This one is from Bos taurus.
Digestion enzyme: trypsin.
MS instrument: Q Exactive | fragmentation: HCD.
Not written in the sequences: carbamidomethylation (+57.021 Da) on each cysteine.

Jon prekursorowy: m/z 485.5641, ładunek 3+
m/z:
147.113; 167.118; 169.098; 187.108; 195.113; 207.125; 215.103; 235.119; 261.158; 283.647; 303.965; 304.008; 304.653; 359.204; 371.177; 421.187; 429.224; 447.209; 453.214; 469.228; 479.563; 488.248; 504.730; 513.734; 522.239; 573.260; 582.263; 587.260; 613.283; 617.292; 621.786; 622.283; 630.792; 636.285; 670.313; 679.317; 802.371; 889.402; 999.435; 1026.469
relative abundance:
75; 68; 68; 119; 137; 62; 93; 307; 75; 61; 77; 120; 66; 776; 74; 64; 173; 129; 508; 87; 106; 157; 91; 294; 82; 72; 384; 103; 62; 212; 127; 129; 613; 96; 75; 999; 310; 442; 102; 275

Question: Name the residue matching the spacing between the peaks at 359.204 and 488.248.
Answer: Observed difference: 129.044. Matching residue: glutamate (E). Residue mass: 129.043.

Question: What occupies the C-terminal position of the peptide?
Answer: That is serine (S).

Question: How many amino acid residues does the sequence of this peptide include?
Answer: 13 residues long.

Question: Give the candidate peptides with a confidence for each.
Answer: {"PPPHHSGQEEPRS": 0.99}

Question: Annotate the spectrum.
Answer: a2 at 167.12, b2 at 195.11, int. PH-CO at 207.13, int. PH at 235.12, b5 2+ at 283.65, y3 at 359.20, b4 at 429.22, y12 3+ at 453.21, parent-H2O 3+ at 479.56, y4 at 488.25, y9-H2O 2+ at 504.73, y9 2+ at 513.73, y10-H2O 2+ at 573.26, y10 2+ at 582.26, int. PPHHSG at 613.28, y5 at 617.29, y11-H2O 2+ at 621.79, y11-NH3 2+ at 622.28, y11 2+ at 630.79, y12-H2O 2+ at 670.31, y12 2+ at 679.32, y7 at 802.37, y8 at 889.40, y9 at 1026.47